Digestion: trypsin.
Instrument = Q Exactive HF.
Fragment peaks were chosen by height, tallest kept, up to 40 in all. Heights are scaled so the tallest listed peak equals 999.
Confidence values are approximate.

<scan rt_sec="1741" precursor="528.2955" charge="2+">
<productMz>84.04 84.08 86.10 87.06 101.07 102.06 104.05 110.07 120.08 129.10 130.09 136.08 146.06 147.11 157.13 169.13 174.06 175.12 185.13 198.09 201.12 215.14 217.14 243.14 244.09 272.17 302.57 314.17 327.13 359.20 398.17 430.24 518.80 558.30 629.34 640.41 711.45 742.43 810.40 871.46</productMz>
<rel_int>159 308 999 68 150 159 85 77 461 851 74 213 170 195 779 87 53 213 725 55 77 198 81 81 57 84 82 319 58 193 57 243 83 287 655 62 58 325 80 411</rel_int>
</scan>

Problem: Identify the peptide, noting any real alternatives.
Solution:
1) ALEIAQASPR (prob. 0.99)

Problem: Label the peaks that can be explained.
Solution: 86.10 = Imm-L/I; 157.13 = a2; 185.13 = b2; 629.34 = y6; 871.46 = y8; 742.43 = y7; 314.17 = b3; 558.30 = y5; 430.24 = y4; 175.12 = y1; 215.14 = int(LE-CO); 359.20 = y3; 102.06 = Imm-E; 84.04 = Imm-E-H2O; 101.07 = Imm-Q; 272.17 = y2; 243.14 = int(LE)

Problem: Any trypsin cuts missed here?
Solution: Missed sites: 0.

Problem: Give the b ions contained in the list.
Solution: b2 and b3.

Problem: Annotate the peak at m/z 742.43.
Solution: The annotation at m/z 742.43 is y7, which stands for the last 7 residues (IAQASPR), charge 1+.